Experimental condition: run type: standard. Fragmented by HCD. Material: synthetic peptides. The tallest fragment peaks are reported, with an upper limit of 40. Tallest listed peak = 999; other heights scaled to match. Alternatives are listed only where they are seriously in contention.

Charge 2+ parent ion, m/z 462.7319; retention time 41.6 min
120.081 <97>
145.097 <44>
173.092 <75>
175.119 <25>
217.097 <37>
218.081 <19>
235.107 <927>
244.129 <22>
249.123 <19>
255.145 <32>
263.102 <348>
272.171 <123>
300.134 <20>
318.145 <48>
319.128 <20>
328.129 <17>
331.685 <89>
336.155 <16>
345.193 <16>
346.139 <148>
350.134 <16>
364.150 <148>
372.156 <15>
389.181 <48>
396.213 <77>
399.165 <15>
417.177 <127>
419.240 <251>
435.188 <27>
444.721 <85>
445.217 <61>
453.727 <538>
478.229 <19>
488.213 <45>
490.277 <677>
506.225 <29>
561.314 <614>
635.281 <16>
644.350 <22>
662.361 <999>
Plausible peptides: {"DFTAAFPR": 0.99}
Monoisotopic mass: 923.4501 Da | Share of listed intensity explained: 93% | Observed mass: 923.449 Da
Ions assigned: 120.081 (Imm-F); 145.097 (internal TA-CO); 173.092 (internal TA); 175.119 (y1); 235.107 (a2); 244.129 (internal TAA); 249.123 (internal FT); 255.145 (y2-NH3); 263.102 (b2); 272.171 (y2); 331.685 (y6 2+); 336.155 (a3); 346.139 (b3-H2O); 364.150 (b3); 396.213 (y7-H2O 2+); 417.177 (b4-H2O); 419.240 (y3); 435.188 (b4); 453.727 (p-H2O 2+); 478.229 (a5); 488.213 (b5-H2O); 490.277 (y4); 506.225 (b5); 561.314 (y5); 635.281 (b6-H2O); 644.350 (y6-H2O); 662.361 (y6)